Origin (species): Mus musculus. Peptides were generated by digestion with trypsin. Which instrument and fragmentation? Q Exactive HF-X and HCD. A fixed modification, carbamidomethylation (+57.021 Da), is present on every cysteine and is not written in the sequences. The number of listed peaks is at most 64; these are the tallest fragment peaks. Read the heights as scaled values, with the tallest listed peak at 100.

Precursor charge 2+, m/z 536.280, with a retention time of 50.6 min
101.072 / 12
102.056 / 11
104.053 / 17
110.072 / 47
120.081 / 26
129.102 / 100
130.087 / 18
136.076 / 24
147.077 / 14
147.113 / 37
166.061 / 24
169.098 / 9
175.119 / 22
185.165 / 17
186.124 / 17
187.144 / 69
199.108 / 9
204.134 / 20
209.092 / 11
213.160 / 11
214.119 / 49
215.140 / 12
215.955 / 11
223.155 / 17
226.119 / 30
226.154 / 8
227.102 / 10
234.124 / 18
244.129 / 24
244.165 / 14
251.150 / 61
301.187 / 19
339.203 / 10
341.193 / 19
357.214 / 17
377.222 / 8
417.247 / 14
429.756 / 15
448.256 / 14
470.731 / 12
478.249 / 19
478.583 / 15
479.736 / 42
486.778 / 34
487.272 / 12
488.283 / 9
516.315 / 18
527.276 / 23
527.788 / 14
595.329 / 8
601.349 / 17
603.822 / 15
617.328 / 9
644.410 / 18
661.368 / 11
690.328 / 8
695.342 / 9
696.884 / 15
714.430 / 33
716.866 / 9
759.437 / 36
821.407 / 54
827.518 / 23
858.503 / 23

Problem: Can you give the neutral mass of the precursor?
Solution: A neutral mass of 1070.545 Da follows from (m/z − 1.00728) × 2.

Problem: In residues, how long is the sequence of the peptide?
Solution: Residue count: 9.

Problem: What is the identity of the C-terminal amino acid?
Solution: Lysine, symbol K.

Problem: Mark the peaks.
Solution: y_1 +K = 147.11; y_3 +MV = 377.22; y_7 = 821.41; y_8(2+) +H = 479.74; b_2 +LH = 251.15; b_6 = 695.34; y_1-18 = 129.10; y_1-17 = 130.09; y_8-18(2+) = 470.73; a_2 = 223.16; p-18(2+) = 527.28; imm(E) = 102.06; imm(M) = 104.05; imm(H) = 110.07

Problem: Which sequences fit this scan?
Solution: LHSELDMVK (very high)
Likely interfering peptide: VNVDKVLER (2+, m/z 536.31): y_1 = 175.12; b_2 = 214.12; y_3 = 417.25; y_4 = 516.32; y_5 = 644.41; y_6 = 759.44; y_7 = 858.50